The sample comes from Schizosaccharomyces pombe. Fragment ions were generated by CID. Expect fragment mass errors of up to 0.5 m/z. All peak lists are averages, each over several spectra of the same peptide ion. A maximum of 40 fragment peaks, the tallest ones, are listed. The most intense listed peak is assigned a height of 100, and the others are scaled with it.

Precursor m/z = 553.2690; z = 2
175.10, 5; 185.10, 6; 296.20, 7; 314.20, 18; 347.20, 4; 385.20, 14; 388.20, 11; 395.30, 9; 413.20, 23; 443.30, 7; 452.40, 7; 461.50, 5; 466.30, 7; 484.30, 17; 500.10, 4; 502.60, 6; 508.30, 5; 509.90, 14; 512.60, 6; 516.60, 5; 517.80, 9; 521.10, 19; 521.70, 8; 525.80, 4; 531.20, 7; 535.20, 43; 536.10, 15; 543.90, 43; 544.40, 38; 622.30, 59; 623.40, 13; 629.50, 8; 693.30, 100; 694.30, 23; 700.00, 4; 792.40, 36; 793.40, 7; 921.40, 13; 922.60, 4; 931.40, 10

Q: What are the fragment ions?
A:
  175.10 y(1)
  388.20 y(3)
  535.20 y(4)
  622.30 y(5)
  693.30 y(6)
  347.20 y(6)++
  792.40 y(7)
  921.40 y(8)
  509.90 y(9)++
  185.10 b(2)
  314.20 b(3)
  413.20 b(4)
  484.30 b(5)
  931.40 b(9)
  296.20 b(3)-H2O
  395.30 b(4)-H2O
  466.30 b(5)-H2O
  385.20 a(4)
  543.90 p-H2O++
  536.10 y(4) isotope
  623.40 y(5) isotope
  694.30 y(6) isotope
  793.40 y(7) isotope
  922.60 y(8) isotope

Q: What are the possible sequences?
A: SPEVASM[Oxidation]NVR (0.99)

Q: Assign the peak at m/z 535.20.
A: The ion y(4) gives the peak at m/z 535.20; it corresponds to the last 4 residues (MNVR), charge 1+.

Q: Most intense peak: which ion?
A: The peak at m/z 693.30 is y(6): the last 6 residues (ASMNVR), charge 1+.